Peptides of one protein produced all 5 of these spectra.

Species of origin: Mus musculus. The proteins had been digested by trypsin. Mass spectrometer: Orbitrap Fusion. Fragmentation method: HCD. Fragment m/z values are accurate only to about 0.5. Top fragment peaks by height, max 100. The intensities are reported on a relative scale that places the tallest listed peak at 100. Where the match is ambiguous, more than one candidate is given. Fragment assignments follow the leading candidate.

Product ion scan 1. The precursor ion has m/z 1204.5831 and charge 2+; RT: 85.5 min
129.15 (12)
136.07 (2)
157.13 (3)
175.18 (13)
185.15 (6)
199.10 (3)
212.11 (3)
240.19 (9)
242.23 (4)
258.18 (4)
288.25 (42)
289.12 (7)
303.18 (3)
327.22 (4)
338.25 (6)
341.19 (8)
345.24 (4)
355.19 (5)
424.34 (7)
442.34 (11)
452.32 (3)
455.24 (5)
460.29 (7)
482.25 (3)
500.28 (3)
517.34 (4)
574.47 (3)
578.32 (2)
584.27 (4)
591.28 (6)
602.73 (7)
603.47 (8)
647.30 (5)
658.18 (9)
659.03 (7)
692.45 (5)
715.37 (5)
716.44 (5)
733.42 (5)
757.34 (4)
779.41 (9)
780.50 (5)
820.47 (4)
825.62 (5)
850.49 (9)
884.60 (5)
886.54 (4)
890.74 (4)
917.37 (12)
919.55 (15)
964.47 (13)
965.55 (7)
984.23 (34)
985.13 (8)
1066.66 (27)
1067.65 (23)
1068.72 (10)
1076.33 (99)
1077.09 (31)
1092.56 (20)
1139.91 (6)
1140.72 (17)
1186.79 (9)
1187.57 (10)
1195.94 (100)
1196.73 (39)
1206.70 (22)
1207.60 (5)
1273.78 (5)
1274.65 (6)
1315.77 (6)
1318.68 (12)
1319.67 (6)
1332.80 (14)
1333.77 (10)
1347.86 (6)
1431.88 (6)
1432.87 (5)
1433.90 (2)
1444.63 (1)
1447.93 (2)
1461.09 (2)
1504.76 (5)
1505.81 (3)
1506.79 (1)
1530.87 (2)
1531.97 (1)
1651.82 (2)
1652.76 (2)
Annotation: 175.18 (y1 +R); 288.25 (y2 +L); 460.29 (y4 +GD); 591.28 (y5 +M); 692.45 (y6 +T); 779.41 (y7 +S); 850.49 (y8 +A); 964.47 (y9 +N); 1092.56 (y10 +Q); 603.47 (y11++ +L); 1318.68 (y12 +L); 1504.76 (y14 +GE); 1651.82 (y15 +F); 984.23 (y18++ +PSM); 1076.33 (y20++ +PS); 258.18 (b2 +EK); 355.19 (b3 +P); 442.34 (b4 +S); 757.34 (b7 +PSM); 1444.63 (b13); 157.13 (y1-H2O); 1187.57 (y11-H2O); 240.19 (b2-H2O); 338.25 (b3-NH3); 424.34 (b4-H2O); 886.54 (b8-H2O); 327.22 (a3); 1195.94 (parent-H2O++); 780.50 (y7 isotope); 965.55 (y9 isotope); 1319.67 (y12 isotope); 1505.81 (y14 isotope)
Likeliest peptide: EKPSPSMFGELLQNASTMGDLR (0.99)

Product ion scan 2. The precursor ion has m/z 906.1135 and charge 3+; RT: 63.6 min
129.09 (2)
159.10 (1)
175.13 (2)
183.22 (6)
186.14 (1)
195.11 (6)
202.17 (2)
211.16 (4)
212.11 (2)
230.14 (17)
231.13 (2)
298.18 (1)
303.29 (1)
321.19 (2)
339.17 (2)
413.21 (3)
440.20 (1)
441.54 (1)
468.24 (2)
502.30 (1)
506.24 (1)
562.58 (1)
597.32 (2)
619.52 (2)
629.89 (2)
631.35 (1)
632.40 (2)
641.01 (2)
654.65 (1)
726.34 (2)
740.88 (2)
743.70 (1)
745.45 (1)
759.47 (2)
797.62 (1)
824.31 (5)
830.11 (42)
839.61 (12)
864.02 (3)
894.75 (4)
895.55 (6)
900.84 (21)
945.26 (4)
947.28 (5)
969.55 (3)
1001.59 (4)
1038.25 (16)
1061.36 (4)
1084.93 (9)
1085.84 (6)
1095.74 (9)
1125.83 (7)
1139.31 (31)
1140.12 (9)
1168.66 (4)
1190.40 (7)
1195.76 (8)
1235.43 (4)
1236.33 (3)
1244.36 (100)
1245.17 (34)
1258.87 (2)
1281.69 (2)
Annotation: 175.13 (y1 +R); 759.47 (y6); 1001.59 (y8 +EL); 895.55 (y15++); 945.26 (y16++ +V); 1038.25 (y18++ +GE); 1095.74 (y19++ +D); 1139.31 (y20++ +S); 1195.76 (y21++ +L); 1244.36 (y22++ +P); 830.11 (y22+++); 230.14 (b2 +TQ); 202.17 (a2)
Likeliest peptide: TQPLSDGEVTSRSELDELQEEVVR (0.99)

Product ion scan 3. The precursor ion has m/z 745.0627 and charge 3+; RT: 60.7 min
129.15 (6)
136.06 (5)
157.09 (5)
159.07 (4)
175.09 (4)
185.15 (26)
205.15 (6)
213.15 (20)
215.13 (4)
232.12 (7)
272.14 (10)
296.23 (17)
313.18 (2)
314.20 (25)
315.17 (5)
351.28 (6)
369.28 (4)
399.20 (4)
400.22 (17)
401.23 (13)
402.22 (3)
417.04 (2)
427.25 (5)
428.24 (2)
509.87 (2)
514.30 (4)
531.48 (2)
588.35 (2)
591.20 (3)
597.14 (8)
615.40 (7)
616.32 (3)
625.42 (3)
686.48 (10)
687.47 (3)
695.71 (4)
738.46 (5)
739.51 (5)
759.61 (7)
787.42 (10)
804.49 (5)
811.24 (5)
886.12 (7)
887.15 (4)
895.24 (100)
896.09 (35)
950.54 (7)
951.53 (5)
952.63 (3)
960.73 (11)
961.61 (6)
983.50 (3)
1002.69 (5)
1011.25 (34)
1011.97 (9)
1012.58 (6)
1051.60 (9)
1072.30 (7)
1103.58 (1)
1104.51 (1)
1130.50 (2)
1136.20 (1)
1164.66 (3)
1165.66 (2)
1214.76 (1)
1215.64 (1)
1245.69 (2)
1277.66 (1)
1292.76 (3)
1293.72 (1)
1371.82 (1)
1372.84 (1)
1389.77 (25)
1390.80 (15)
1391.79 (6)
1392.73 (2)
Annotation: 175.09 (y1 +R); 401.23 (y3 +PE); 514.30 (y4 +L); 615.40 (y5 +T); 686.48 (y6 +A); 787.42 (y7 +T); 950.54 (y8 +Y); 1051.60 (y9 +T); 1292.76 (y11 +QL); 1389.77 (y12 +P); 759.61 (y13++ +K); 895.24 (y16++ +PAC); 960.73 (y17++ +M); 1011.25 (y18++ +T); 213.15 (b2 +VL); 314.20 (b3 +T); 272.14 (b5++ +MP); 157.09 (y1-H2O); 886.12 (y16-H2O++); 296.23 (b3-H2O); 427.25 (b4-H2O); 185.15 (a2); 136.06 (imm. Y); 402.22 (y3 isotope); 428.24 (b4-H2O isotope); 616.32 (y5 isotope); 687.47 (y6 isotope); 1293.72 (y11 isotope); 1390.80 (y12 isotope)
Likeliest peptide: VLTMPACKPQLTYTATLPER (0.99)

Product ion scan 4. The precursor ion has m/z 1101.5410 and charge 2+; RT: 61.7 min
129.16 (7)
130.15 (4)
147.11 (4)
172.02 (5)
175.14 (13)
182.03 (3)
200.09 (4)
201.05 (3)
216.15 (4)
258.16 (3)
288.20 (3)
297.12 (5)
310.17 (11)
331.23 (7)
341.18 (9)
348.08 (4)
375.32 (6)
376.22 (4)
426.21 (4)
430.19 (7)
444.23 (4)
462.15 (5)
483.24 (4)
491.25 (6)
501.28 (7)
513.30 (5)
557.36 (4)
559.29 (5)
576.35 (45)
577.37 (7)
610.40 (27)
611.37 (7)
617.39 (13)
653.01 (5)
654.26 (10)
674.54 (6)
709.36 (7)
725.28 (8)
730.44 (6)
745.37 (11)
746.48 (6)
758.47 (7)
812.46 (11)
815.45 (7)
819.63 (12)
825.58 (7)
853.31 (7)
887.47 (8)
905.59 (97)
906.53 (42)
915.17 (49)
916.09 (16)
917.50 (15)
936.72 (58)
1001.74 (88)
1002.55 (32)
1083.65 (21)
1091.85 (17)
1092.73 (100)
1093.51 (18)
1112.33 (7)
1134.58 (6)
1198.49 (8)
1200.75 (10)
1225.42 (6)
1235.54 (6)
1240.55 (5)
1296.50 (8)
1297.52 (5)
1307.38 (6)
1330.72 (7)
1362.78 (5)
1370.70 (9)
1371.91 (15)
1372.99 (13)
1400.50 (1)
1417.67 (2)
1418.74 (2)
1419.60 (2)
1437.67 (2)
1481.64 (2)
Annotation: 175.14 (y1 +R); 576.35 (y5); 758.47 (y15++); 936.72 (y18++ +VAW); 216.15 (b2 +SQ); 430.19 (b4 +DV); 815.45 (b7 +AWQ); 1296.50 (b12); 559.29 (y5-NH3); 745.37 (y7-NH3); 1370.70 (y14-NH3); 483.24 (b5-H2O); 1092.73 (parent-H2O++); 577.37 (y5 isotope); 746.48 (y7-NH3 isotope); 1297.52 (b12 isotope)
Likeliest peptide: SQDVAWQPLSLAGSADGMGRR (0.99)

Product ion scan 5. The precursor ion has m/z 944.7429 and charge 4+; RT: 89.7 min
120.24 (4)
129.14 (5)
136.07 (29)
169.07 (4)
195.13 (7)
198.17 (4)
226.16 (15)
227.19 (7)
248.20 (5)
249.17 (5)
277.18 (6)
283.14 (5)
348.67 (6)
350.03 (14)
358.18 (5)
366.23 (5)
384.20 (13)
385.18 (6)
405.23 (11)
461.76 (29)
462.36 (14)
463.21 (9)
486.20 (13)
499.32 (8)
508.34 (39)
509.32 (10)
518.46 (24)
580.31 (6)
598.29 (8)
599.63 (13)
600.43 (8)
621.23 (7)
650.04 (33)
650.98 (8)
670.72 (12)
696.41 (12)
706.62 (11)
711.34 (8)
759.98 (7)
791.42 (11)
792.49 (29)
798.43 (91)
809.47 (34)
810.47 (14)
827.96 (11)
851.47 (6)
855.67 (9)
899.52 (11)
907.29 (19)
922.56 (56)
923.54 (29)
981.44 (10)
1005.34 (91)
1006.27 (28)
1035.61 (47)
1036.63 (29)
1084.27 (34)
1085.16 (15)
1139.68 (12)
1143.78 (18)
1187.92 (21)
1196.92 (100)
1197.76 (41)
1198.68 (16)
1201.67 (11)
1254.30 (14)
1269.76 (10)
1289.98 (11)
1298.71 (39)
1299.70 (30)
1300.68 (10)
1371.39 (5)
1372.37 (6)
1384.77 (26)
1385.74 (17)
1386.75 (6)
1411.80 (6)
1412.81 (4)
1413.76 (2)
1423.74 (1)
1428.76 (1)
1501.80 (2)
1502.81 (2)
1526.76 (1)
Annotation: 248.20 (y2 +TK); 508.34 (y4 +PY); 1201.67 (y10); 1298.71 (y11 +P); 650.04 (y11++); 1411.80 (y12 +L); 706.62 (y12++); 1526.76 (y13 +D); 827.96 (y14++ +Q); 907.29 (y16++ +SA); 1005.34 (y18++ +PV); 670.72 (y18+++); 1084.27 (y20++ +GT); 1196.92 (y22++ +PQ); 798.43 (y22+++); 1254.30 (y23++ +D); 1289.98 (y24++ +A); 1371.39 (y25++ +Y); 195.13 (b2 +GH); 358.18 (b3 +Y); 486.20 (b4 +Q); 696.41 (b6 +PL); 348.67 (b6++); 809.47 (b7 +L); 405.23 (b7++); 922.56 (b8 +L); 461.76 (b8++); 1035.61 (b9 +L); 518.46 (b9++); 1269.76 (b11 +YA); 1384.77 (b12 +D); 129.14 (y1-H2O); 791.42 (b7-H2O); 792.49 (b7-NH3); 120.24 (imm. F); 136.07 (imm. Y); 509.32 (y4 isotope); 810.47 (b7 isotope); 923.54 (b8 isotope); 1036.63 (b9 isotope); 1299.70 (y11 isotope); 1385.74 (b12 isotope); 1412.81 (y12 isotope)
Likeliest peptide: GHYQPLLLLYADPQGTPVSAQDLPPHAQFLPYTK (0.99)

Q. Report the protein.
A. Ubiquitin carboxyl-terminal hydrolase 54 (Usp54, Q8BL06).